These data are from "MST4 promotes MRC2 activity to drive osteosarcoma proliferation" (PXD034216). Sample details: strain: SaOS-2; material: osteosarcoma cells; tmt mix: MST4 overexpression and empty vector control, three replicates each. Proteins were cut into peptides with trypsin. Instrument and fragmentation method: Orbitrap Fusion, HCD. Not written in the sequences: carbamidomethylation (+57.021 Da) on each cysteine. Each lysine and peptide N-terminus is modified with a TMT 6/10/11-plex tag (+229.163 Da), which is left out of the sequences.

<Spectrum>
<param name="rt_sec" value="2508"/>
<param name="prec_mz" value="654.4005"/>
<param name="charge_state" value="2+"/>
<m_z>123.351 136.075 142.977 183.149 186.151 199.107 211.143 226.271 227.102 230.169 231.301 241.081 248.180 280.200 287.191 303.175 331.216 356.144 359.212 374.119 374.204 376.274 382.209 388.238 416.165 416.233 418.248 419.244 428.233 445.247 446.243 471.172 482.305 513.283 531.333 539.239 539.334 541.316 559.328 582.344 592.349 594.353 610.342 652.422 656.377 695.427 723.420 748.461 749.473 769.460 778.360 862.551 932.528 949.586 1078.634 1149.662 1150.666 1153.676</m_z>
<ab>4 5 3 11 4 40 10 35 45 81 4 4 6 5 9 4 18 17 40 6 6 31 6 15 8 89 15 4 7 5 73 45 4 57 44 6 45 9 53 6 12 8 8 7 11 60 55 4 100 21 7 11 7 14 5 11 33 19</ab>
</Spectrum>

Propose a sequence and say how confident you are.
ESLPIYK - 99%

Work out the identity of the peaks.
376.274	y1
539.334	y2
652.422	y3
749.473	y4
862.551	y5
949.586	y6
359.212	b1
446.243	b2
559.328	b3
656.377	b4
769.460	b5
932.528	b6
428.233	b2-18
541.316	b3-18
331.216	a1
418.248	a2
531.333	a3
183.149	internal LP-28
211.143	internal LP
374.204	internal PIY
136.075	imm Y
230.169	cleaved tag

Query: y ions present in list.
y1, y2, y3, y4, y5 and y6.

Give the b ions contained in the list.
b1, b2, b3, b4, b5 and b6.